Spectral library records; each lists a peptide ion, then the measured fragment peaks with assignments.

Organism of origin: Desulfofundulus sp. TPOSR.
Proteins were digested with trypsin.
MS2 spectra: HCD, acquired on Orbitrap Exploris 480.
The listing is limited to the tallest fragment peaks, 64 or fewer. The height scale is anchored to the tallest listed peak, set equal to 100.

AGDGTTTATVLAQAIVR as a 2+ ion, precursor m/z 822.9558
<102.0558, 7>
<110.0715, 12>
<120.0814, 14>
<127.0873, 17>
<129.0666, 5> (b2)
<129.1028, 47>
<136.0759, 12>
<167.0828, 6>
<175.0904, 21>
<175.1200, 16> (y1)
<185.0930, 10>
<203.0848, 15>
<240.1355, 6>
<244.0945, 11> (b3)
<259.0934, 11>
<274.1889, 7> (y2)
<301.1166, 8> (b4)
<384.1539, 22> (b5-H2O)
<387.2736, 8> (y3)
<398.2429, 5>
<402.1618, 12> (b5)
<458.3094, 11> (y4)
<462.2397, 14>
<467.1891, 15>
<485.1997, 16> (b6-H2O)
<550.2305, 7>
<568.2400, 14>
<571.3152, 7>
<586.2493, 14> (b7-H2O)
<586.3706, 20> (y5)
<603.3149, 6>
<639.2698, 15>
<657.2857, 9> (b8-H2O)
<657.4076, 50> (y6)
<716.3860, 8>
<740.3224, 5>
<758.3306, 12> (b9-H2O)
<770.4929, 79> (y7)
<772.3987, 8>
<791.4275, 10>
<795.9380, 7>
<798.4460, 13>
<804.9453, 17>
<813.9510, 9> (p-H2O++)
<814.4396, 6> (p-NH3++)
<815.4796, 6>
<816.4189, 6>
<839.4004, 6>
<857.4131, 8> (b10-H2O)
<869.5642, 52> (y8)
<886.4616, 9>
<950.4995, 6>
<970.6125, 100> (y9)
<1001.5354, 9>
<1023.6370, 6> (y10-H2O)
<1041.6489, 87> (y10)
<1047.5448, 10>
<1124.7043, 10>
<1141.6323, 9>
<1142.6919, 88> (y11)
<1225.7280, 9> (y12-H2O)
<1243.7434, 67> (y12)
<1334.7073, 6>
<1344.7720, 6>
Posterior probability: 99%

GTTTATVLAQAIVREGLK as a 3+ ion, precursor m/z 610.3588
<101.0713, 22> (immonium Q)
<102.0556, 10> (immonium E)
<113.0716, 19>
<120.0811, 9>
<129.1030, 27> (y1-H2O)
<130.0870, 15> (y1-NH3)
<131.0819, 30> (a2)
<136.0761, 24>
<141.0668, 9> (b2-H2O)
<147.1138, 19> (y1)
<157.0980, 9>
<157.1340, 10>
<159.0775, 37> (b2)
<173.1294, 13> (int TV-CO)
<175.1077, 10> (int TT-CO)
<185.0925, 23> (int TT-H2O)
<193.0979, 11>
<201.1244, 16> (int TV)
<203.1041, 17> (int TT)
<224.1046, 9>
<242.1139, 28> (b3-H2O)
<254.1505, 9>
<256.1304, 12> (int TTA-H2O)
<274.1421, 10> (int TTA)
<325.1509, 8>
<343.1635, 17> (b4-H2O)
<355.2000, 11>
<357.1796, 10>
<414.2003, 10> (b5-H2O)
<507.3091, 13> (y9++)
<536.9858, 9>
<537.3211, 11>
<542.8328, 34> (y10++)
<545.6588, 16>
<545.9932, 22>
<551.6611, 9>
<562.8232, 8>
<579.3468, 63>
<592.3436, 14>
<598.3502, 23>
<598.6879, 31>
<599.3726, 54> (y11++)
<602.3641, 18> (y5)
<630.3198, 10>
<648.9077, 37> (y12++)
<683.4004, 8> (b14-H2O++)
<699.4291, 100> (y13++)
<701.4342, 34> (y6)
<726.4412, 9> (y14-NH3++)
<734.9508, 80> (y14++)
<740.9310, 9>
<776.9717, 10> (y15-NH3++)
<785.4766, 60> (y15++)
<786.4656, 23>
<796.4509, 13>
<814.5193, 41> (y7)
<815.5095, 10>
<836.0013, 35> (y16++)
<836.5023, 40> (y16++ isotope)
<885.5563, 54> (y8)
<996.5890, 9> (y9-NH3)
<1013.6077, 37> (y9)
<1084.6498, 48> (y10)
<1197.7427, 31> (y11)
Posterior probability: 99%